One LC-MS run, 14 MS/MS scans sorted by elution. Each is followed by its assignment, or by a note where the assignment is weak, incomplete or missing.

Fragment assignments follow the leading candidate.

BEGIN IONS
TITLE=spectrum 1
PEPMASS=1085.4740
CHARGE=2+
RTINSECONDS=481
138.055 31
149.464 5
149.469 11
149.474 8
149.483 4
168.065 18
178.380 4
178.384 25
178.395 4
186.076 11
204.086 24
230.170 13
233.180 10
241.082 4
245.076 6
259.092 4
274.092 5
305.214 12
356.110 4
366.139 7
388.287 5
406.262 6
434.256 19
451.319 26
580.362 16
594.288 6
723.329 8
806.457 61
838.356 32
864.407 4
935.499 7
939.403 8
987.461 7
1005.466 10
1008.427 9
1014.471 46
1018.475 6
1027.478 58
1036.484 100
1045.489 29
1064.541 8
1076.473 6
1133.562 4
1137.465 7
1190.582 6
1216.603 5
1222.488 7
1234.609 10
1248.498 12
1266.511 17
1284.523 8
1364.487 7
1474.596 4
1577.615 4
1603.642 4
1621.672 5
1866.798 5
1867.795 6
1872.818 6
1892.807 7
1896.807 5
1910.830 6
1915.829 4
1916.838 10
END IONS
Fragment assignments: 241.082: int(EE-H2O), 245.076: int(ED), 259.092: int(EE), 305.214: cleaved tag, 406.262: a1, 434.256: b1, 451.319: y1, 580.362: y2, 594.288: b2, 723.329: b3, 806.457: y4, 838.356: b4, 935.499: y5, 939.403: b5, 1008.427: b6-H3PO4, 1036.484: precursor-H3PO4²⁺, 1064.541: y6, 1076.473: precursor-H2O²⁺, 1133.562: y7-H3PO4, 1137.465: b7-H3PO4, 1234.609: y8-H3PO4, 1266.511: b8-H3PO4, 1364.487: b8
ID: [TMTpro]-EC[Carbamidomethyl]EDTS[Phospho]EEPEEK[TMTpro]
Probability correct: 98%
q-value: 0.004
Protein's organism: Mus musculus

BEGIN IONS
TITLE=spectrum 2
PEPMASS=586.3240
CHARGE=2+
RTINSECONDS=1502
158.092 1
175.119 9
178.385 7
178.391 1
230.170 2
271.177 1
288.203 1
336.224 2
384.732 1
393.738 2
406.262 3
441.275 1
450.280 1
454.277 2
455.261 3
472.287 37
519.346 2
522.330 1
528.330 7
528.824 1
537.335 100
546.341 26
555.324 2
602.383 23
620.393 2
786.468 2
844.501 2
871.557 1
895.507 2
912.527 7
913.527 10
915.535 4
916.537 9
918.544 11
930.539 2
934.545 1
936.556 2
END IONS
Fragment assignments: no ion series assigned
ID: unidentified

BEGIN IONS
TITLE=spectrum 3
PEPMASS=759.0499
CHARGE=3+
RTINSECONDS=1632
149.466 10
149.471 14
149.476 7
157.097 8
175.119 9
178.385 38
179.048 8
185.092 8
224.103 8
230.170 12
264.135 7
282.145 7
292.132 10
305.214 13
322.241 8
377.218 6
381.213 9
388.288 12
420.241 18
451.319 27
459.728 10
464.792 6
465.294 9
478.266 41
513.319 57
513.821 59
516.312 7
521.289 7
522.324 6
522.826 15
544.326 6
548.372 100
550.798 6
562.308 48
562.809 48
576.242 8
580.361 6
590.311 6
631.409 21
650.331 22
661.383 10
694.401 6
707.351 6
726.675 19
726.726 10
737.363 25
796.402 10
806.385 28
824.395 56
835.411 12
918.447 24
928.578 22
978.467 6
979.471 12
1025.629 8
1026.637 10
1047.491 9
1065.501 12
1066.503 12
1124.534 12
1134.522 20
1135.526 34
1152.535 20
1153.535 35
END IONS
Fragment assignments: 157.097: int(SP-CO), 185.092: int(SP), 264.135: int(SPP-H2O), 282.145: int(SPP), 305.214: cleaved tag, 420.241: b1, 451.319: y1, 464.792: y6-H3PO4²⁺, 513.319: y7-H3PO4²⁺, 513.821: y7-H3PO4²⁺ iso1, 521.289: b2, 548.372: y2, 562.308: y7²⁺, 562.809: y7²⁺ iso1, 576.242: int(PPSLT[Phospho]), 631.409: y3-H3PO4, 650.331: b3, 737.363: b4, 796.402: a5, 806.385: b5-H2O, 824.395: b5, 928.578: y6-H3PO4, 978.467: b7, 1025.629: y7-H3PO4, 1026.637: y7-H3PO4 iso1, 1047.491: b8-H2O, 1065.501: b8, 1066.503: b8 iso1, 1124.534: a9, 1134.522: b9-H2O, 1152.535: b9
ID: [TMTpro]-DTESSPGSSPPSLT[Phospho]PK[TMTpro]
Probability correct: 95%
Protein's organism: Mus musculus

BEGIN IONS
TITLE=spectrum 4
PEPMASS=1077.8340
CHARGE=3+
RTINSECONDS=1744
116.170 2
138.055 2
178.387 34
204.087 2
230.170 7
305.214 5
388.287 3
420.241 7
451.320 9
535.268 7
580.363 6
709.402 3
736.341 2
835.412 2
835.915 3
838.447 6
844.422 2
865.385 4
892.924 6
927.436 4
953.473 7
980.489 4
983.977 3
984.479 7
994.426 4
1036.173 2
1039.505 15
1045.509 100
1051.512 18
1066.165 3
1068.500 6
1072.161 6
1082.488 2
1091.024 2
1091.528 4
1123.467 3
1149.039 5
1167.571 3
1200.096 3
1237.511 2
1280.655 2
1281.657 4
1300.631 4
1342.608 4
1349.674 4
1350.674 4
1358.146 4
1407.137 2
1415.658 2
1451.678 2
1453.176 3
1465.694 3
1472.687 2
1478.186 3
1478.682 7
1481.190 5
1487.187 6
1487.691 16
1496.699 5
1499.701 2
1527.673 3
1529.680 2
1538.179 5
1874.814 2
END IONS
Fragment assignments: 305.214: cleaved tag, 420.241: b1, 451.320: y1, 535.268: b2, 580.363: y2, 709.402: y3, 736.341: b4, 835.412: b9²⁺, 835.915: b9²⁺ iso1, 838.447: y4, 865.385: b5, 892.924: b10²⁺, 927.436: b11-H3PO4²⁺, 953.473: y5, 983.977: b12-H3PO4²⁺, 984.479: b12-H3PO4²⁺ iso1, 994.426: b6, 1068.500: y6, 1072.161: precursor-NH3³⁺, 1091.024: b14-H3PO4²⁺, 1091.528: b14-H3PO4²⁺ iso1, 1123.467: b7, 1167.571: y7, 1237.511: b8, 1280.655: y8, 1349.674: y9-H3PO4, 1350.674: y9-H3PO4 iso1
ID: [TMTpro]-DDSNEEENK[TMTpro]DS[Phospho]LVDDEEEK[TMTpro]
Probability correct: 99%
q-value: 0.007
Protein's organism: Mus musculus

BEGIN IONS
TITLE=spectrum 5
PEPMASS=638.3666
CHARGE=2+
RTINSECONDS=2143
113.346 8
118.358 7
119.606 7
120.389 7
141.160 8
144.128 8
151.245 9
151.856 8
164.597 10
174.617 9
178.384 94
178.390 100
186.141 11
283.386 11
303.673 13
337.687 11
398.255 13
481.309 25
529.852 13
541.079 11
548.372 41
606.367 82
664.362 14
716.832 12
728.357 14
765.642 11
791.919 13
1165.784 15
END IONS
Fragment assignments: 548.372: y2, 728.357: b7
ID: [Acetyl]-SPGYLPAPK[TMTpro]
Probability correct: 60%
Other contenders: something unlisted [40%]

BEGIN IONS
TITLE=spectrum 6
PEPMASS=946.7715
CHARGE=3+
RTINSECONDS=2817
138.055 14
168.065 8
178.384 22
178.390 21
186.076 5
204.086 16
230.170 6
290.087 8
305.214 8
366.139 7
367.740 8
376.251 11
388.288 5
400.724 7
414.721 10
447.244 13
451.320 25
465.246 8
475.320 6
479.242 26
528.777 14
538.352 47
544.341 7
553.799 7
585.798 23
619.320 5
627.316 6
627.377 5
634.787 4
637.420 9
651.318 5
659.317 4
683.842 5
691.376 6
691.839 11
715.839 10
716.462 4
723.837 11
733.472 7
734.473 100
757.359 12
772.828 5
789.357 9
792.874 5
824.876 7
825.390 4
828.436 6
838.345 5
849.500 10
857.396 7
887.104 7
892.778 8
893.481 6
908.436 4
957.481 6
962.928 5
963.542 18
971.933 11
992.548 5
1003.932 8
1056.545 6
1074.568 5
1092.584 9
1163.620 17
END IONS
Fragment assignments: 305.214: cleaved tag, 367.740: y4²⁺, 376.251: b1, 414.721: b5-H3PO4²⁺, 451.320: y1, 475.320: b2, 479.242: b6-H3PO4²⁺, 528.777: b7-H3PO4²⁺, 538.352: y2, 544.341: b3-H3PO4, 585.798: b8-H3PO4²⁺, 634.787: b8²⁺, 637.420: y3, 659.317: b9-H3PO4²⁺, 691.376: b4-H3PO4, 716.462: y4-H2O, 723.837: b10-H3PO4²⁺, 734.473: y4, 772.828: b10²⁺, 789.357: b4, 824.876: b12-H3PO4²⁺, 825.390: b12-H3PO4²⁺ iso1, 828.436: b5-H3PO4, 838.345: b11²⁺, 849.500: y5, 957.481: b6-H3PO4, 963.542: y6, 1003.932: b15-H3PO4²⁺, 1056.545: b7-H3PO4, 1074.568: y7-H2O, 1092.584: y7, 1163.620: y8
ID: [TMTpro]-AVS[Phospho]M[Oxidation]HEVNM[Oxidation]EMAENDPVSK[TMTpro]
Probability correct: 80%
Other contenders: [TMTpro]-AVS[Phospho]M[Oxidation]HEVNMEM[Oxidation]AENDPVSK[TMTpro] [20%]
Too few site-determining ions to place the modification firmly.

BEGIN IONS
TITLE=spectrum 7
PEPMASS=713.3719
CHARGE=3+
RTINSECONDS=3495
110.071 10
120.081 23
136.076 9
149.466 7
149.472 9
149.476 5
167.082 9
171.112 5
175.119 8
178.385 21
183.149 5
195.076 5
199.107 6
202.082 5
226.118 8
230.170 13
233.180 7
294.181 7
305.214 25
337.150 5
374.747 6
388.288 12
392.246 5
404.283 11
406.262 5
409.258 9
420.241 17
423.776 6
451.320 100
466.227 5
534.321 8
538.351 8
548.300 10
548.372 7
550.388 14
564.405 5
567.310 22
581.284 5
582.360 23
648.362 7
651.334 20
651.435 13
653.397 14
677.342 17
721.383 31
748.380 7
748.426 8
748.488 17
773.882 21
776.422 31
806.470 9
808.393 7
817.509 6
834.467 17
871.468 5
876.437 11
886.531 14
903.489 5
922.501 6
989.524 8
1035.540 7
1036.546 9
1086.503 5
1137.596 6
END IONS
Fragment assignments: 120.081: imm(F), 305.214: cleaved tag, 374.747: y4²⁺, 392.246: a1, 409.258: y5-H3PO4²⁺, 420.241: b1, 451.320: y1, 550.388: y2, 567.310: b2, 651.435: y3, 721.383: b4, 748.488: y4, 806.470: a5, 817.509: y5-H3PO4, 834.467: b5, 903.489: b6-H2O, 1035.540: b7
ID: [TMTpro]-DFPGISNTSS[Phospho]PTVK[TMTpro]
Probability correct: 90%

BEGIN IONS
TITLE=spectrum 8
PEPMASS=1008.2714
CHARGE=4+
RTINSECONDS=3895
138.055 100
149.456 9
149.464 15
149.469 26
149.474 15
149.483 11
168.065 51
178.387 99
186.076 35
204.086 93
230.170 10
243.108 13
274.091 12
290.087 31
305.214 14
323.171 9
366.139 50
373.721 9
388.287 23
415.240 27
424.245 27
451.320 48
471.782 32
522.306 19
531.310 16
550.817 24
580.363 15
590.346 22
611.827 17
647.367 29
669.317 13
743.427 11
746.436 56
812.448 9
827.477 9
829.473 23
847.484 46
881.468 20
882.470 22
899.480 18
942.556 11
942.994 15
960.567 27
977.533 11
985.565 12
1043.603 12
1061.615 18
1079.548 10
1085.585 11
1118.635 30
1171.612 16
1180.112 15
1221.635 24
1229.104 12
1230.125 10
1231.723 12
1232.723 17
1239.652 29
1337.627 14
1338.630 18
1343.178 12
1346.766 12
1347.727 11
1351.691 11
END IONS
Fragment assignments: 305.214: cleaved tag, 451.320: y1, 580.363: y2, 590.346: b3, 647.367: b4, 669.317: y9²⁺, 743.427: y3, 746.436: b5, 812.448: y4-H3PO4, 829.473: b6-H2O, 847.484: b6, 899.480: y5-H3PO4, 942.556: b7-H2O, 960.567: b7, 1043.603: b8-H2O, 1061.615: b8, 1085.585: y7-H3PO4, 1118.635: b9, 1230.125: y18-H3PO4²⁺, 1231.723: b10, 1232.723: b10 iso1, 1239.652: y9-H3PO4, 1337.627: y9, 1338.630: y9 iso1
ID: [TMTpro]-AVDGVTLTGINQTGDQSGQNK[TMTpro]PGSVSS[Phospho]YEK[TMTpro]
Probability correct: 85%
Other contenders: [TMTpro]-AVDGVTLTGINQTGDQSGQNK[TMTpro]PGSVS[Phospho]SYEK[TMTpro] [15%]
Too few site-determining ions to place the modification firmly.
Protein's organism: Mus musculus

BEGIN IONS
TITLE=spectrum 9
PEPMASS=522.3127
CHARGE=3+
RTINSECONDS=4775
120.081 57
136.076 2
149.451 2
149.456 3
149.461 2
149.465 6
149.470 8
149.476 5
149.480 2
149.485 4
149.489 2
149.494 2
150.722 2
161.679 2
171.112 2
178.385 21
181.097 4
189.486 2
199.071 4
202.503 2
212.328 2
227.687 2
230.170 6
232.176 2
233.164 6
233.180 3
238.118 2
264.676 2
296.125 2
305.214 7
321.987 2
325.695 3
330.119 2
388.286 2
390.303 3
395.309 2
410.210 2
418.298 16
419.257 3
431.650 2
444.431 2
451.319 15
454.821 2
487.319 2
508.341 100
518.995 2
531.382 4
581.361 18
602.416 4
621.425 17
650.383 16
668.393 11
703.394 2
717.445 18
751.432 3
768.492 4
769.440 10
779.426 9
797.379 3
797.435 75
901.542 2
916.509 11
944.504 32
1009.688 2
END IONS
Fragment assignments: 120.081: imm(F), 136.076: imm(Y), 171.112: int(LG), 305.214: cleaved tag, 390.303: a1, 418.298: b1, 451.319: y1, 508.341: y2, 581.361: b2, 621.425: y3, 650.383: b3-H2O, 668.393: b3, 768.492: y4, 769.440: a4, 779.426: b4-H2O, 797.435: b4, 916.509: a5, 944.504: b5
ID: [TMTpro]-LYSEFLGK[TMTpro]
Probability correct: 95%
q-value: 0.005

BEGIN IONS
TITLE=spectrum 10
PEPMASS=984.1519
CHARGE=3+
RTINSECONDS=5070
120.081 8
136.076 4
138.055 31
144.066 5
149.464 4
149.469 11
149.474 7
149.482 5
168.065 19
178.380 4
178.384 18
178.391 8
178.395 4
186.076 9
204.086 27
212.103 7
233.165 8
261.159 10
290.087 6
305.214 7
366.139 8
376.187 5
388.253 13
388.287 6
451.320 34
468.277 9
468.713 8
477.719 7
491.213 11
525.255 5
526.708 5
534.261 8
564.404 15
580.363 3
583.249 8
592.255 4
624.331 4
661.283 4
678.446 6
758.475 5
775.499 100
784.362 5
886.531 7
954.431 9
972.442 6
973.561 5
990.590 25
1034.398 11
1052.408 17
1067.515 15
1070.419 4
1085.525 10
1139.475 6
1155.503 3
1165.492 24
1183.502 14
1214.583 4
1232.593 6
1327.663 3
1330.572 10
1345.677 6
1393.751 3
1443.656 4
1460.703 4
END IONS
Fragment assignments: 120.081: imm(F), 136.076: imm(Y), 212.103: int(PN), 233.165: int(IF-CO), 261.159: int(IF), 305.214: cleaved tag, 376.187: int(FLD), 388.253: y4²⁺, 451.320: y1, 468.277: b1, 491.213: int(FLDD), 564.404: y2, 624.331: b3-H3PO4, 678.446: y3, 758.475: y4-NH3, 775.499: y4, 784.362: b4-H3PO4, 886.531: y5-NH3, 972.442: b6-H3PO4, 973.561: y6-NH3, 990.590: y6, 1052.408: b6-H2O, 1070.419: b6, 1085.525: b7-H3PO4, 1155.503: a7, 1165.492: b7-H2O, 1183.502: b7, 1232.593: b8-H3PO4, 1330.572: b8, 1345.677: b9-H3PO4, 1443.656: b9, 1460.703: b10-H3PO4
ID: [TMTpro]-YSS[Phospho]C[Carbamidomethyl]STIFLDDSTVSQPNLK[TMTpro]
Probability correct: 50%
Other contenders: [TMTpro]-YS[Phospho]SC[Carbamidomethyl]STIFLDDSTVSQPNLK[TMTpro] [40%]; [TMTpro]-YSSC[Carbamidomethyl]S[Phospho]TIFLDDSTVSQPNLK[TMTpro] [10%]
Too few site-determining ions to place the modification firmly.
Protein's organism: Mus musculus

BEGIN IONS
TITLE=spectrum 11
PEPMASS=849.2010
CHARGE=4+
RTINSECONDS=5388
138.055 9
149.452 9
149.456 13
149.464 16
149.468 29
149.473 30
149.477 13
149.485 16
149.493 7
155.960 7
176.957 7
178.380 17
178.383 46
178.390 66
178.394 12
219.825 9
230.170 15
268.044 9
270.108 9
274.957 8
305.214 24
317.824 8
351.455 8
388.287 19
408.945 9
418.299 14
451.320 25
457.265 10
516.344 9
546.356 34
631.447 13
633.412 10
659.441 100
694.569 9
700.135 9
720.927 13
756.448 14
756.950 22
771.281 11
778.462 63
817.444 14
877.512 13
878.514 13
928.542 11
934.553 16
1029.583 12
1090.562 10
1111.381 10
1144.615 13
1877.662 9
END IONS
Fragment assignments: 270.108: int(PGD), 305.214: cleaved tag, 418.299: b1, 451.320: y1, 546.356: b2, 631.447: a3, 659.441: b3, 720.927: y7²⁺, 756.448: y8²⁺, 756.950: y8²⁺ iso1, 778.462: y4, 877.512: y10²⁺, 928.542: b6, 1029.583: b7, 1144.615: b8
ID: [TMTpro]-LQIPGDTDSS[Phospho]EIELAETK[TMTpro]PTEK[TMTpro]
Probability correct: 60%
Other contenders: [TMTpro]-LQIPGDTDS[Phospho]SEIELAETK[TMTpro]PTEK[TMTpro] [35%]
Too few site-determining ions to place the modification firmly.
Protein's organism: Mus musculus

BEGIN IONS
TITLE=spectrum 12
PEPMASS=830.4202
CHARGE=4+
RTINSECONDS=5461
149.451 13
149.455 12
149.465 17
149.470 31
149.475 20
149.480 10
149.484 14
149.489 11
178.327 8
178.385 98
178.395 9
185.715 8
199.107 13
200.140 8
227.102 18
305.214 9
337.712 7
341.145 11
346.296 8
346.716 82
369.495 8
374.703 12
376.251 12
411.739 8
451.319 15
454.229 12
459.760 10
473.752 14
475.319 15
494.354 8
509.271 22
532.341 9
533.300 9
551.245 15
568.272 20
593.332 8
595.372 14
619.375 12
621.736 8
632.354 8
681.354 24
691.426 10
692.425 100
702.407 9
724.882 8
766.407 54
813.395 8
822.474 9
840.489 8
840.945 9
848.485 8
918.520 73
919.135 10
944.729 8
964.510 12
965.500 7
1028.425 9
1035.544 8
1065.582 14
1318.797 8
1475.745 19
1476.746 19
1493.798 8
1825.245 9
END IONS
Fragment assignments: 199.107: int(PT), 227.102: int(PE), 305.214: cleaved tag, 337.712: y4-H2O²⁺, 341.145: int(PEN), 346.716: y4²⁺, 376.251: b1, 451.319: y1, 454.229: int(PENL), 459.760: y6²⁺, 475.319: b2, 532.341: b3, 533.300: y7²⁺, 568.272: int(PENLN), 595.372: y3, 619.375: b4, 681.354: int(PENLNL), 692.425: y4, 702.407: b5-CH4SO, 766.407: b5, 918.520: y6, 964.510: b7, 965.500: b7 iso1, 1035.544: b8, 1065.582: y7, 1475.745: b14-H3PO4, 1476.746: b14-H3PO4 iso1
ID: [TMTpro]-AVGSM[Oxidation]PTAGS[Phospho]AGSVPENLNLFPEPGSK[TMTpro]
Probability correct: 55%
Other contenders: [TMTpro]-AVGSM[Oxidation]PTAGSAGS[Phospho]VPENLNLFPEPGSK[TMTpro] [40%]
Too few site-determining ions to place the modification firmly.
Protein's organism: Mus musculus

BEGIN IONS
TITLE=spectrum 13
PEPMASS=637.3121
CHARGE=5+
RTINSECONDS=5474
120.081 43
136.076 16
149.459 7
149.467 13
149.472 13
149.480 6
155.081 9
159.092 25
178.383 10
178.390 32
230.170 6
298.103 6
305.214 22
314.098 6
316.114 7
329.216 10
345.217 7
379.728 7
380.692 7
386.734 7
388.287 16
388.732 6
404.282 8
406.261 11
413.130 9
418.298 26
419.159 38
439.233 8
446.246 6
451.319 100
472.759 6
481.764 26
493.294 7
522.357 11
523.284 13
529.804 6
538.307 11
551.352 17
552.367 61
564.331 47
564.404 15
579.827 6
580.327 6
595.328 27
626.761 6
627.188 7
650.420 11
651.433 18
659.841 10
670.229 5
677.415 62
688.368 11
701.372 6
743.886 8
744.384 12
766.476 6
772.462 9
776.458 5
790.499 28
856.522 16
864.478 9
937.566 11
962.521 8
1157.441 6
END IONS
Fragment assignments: 120.081: imm(F), 159.092: imm(W), 305.214: cleaved tag, 345.217: y3²⁺, 379.728: y4-H2O²⁺, 388.732: y4²⁺, 406.261: b1, 446.246: y5²⁺, 451.319: y1, 472.759: y6-H2O²⁺, 481.764: y6²⁺, 493.294: b2, 538.307: y7²⁺, 552.367: y2, 564.331: b3, 595.328: y8²⁺, 677.415: b4, 688.368: y9²⁺, 743.886: y10-NH3²⁺, 744.384: y10-NH3²⁺ iso1, 776.458: y4, 790.499: b5, 937.566: b6, 962.521: y6
ID: [TMTpro]-TSALLFS[Phospho]SDEEDQWNIADSHTK[TMTpro]
Probability correct: 55%
Other contenders: [TMTpro]-TSALLFSS[Phospho]DEEDQWNIADSHTK[TMTpro] [45%]
Too few site-determining ions to place the modification firmly.
Protein's organism: Mus musculus

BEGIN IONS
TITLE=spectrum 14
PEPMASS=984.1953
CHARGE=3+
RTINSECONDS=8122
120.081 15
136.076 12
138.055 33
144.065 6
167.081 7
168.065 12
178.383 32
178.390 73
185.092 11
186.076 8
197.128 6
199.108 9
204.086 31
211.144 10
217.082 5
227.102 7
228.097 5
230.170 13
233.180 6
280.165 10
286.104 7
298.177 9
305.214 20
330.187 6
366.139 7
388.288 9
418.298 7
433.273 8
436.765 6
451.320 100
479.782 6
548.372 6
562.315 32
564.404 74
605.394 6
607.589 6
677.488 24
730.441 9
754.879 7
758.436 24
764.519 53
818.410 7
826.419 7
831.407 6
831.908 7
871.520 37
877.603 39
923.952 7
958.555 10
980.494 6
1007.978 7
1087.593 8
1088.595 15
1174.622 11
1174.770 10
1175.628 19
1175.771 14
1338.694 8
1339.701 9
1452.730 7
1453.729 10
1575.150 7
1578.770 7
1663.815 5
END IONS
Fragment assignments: 136.076: imm(Y), 167.081: int(PS-H2O), 185.092: int(PS), 197.128: int(PV), 199.108: int(EP-CO), 217.082: int(SE), 227.102: int(EP), 280.165: int(PSI-H2O), 298.177: int(PSI), 305.214: cleaved tag, 433.273: b1, 451.320: y1, 562.315: b2, 564.404: y2, 677.488: y3, 730.441: a4, 758.436: b4, 764.519: y4, 871.520: b5, 877.603: y5, 958.555: b6, 1087.593: b7, 1174.622: b8, 1174.770: y8, 1175.771: y8 iso1, 1578.770: b12-NH3
ID: [TMTpro]-QEPVISESYNGST[Phospho]PSILSLIK[TMTpro]
Probability correct: 70%
Other contenders: [TMTpro]-QEPVISESYNGS[Phospho]TPSILSLIK[TMTpro] [20%]; [TMTpro]-QEPVISESY[Phospho]NGSTPSILSLIK[TMTpro] [5%]
Too few site-determining ions to place the modification firmly.
Protein's organism: Mus musculus

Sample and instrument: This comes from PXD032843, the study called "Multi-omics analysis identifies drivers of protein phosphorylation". Species: Mus musculus. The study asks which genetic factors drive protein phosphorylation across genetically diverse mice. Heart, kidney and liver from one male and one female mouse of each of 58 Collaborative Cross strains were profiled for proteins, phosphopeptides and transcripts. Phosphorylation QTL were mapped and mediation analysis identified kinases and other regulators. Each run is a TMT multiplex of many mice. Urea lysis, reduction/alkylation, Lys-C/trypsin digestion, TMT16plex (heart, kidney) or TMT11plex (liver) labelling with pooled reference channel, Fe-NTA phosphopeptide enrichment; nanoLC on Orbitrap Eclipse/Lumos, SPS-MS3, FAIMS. Sample conditions: strain: Collaborative Cross strains (mixed in multiplex); material: kidney; treatment: fasted 6 hours; extract: Fe-NTA phosphopeptide enrichment; multiplexed samples: male and female mice of 58 Collaborative Cross strains plus pooled reference. Proteolysis was carried out with Lys-C. Precursors were fragmented using HCD.